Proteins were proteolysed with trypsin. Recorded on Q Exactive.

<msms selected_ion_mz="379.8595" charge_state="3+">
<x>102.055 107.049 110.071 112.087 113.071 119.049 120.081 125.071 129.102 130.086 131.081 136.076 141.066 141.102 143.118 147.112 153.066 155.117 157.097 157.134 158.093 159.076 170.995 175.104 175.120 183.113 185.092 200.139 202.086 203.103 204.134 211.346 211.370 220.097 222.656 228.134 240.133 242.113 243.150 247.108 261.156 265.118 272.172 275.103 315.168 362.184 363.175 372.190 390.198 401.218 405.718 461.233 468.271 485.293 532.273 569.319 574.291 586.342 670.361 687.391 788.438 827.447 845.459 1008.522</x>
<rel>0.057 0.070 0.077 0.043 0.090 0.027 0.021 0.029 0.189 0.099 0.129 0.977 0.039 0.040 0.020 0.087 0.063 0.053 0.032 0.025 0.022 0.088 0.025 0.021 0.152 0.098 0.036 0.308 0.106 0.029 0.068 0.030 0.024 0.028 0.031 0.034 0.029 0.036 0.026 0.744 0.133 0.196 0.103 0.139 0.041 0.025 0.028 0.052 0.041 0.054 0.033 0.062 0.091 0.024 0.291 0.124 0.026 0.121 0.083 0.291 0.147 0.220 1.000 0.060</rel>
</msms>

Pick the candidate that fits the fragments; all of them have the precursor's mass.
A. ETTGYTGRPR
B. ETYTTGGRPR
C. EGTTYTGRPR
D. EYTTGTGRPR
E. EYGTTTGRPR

Option E, EYGTTTGRPR. The number of matched b and y ions is 6 for A, 5 for B, 6 for C, 7 for D and 9 for E.

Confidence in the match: firm
Fragment assignments: 175.120 y_1, 272.172 y_2, 485.293 y_4, 243.150 y_4^2+, 586.342 y_5, 687.391 y_6, 788.438 y_7, 845.459 y_8, 1008.522 y_9, 158.093 y_1-NH3, 468.271 y_4-NH3, 569.319 y_5-NH3, 670.361 y_6-NH3, 827.447 y_8-H2O, 275.103 b_2-H2O, 102.055 a_1, 265.118 a_2, 131.081 int(GT-CO), 141.066 int(GT-H2O), 159.076 int(GT), 185.092 int(TT-H2O), 203.103 int(TT), 112.087 immonium R-NH3, 136.076 immonium Y